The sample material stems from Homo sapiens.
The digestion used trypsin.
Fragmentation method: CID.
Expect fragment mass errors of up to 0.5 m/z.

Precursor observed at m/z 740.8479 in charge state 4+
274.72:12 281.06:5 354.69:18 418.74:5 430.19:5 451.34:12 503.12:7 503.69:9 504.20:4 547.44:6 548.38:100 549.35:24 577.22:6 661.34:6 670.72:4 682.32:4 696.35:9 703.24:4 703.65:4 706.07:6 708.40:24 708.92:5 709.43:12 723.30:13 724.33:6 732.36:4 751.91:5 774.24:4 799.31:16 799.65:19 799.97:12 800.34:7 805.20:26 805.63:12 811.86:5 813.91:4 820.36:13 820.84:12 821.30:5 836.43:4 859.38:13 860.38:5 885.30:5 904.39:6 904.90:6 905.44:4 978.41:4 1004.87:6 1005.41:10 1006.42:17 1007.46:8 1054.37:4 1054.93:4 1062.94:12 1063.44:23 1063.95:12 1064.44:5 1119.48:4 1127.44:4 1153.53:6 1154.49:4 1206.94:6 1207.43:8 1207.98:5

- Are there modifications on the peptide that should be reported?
  Yes. Present: a TMTpro tag on the N-terminus, oxidation on M2, carbamidomethylation on C16 and a TMTpro tag on K18.

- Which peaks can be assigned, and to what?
  y1 +K[+304.2071] 451.34, y2 +P 548.38, y2^2 274.72, y3 +C[+57.0215] 708.40, y3^2 354.69, y4 +Q 836.43, y4^2 418.74, y12^2 904.39, b3 +[+304.2071]-DM[+15.9949]E 696.35, b4 +Y 859.38, b5 +F 1006.42, b5^2 503.69, b6 +F 1153.53, b10^2 820.36, b14^2 1062.94, b16^2 +QC[+57.0215] 1207.43, y2 13C 549.35, b4 13C 860.38, b5 13C 1007.46, b6 13C 1154.49

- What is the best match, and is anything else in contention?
  #1 [+304.2071]-DM[+15.9949]EYFFGENWEEQVQC[+57.0215]PK[+304.2071] (prob. 99%)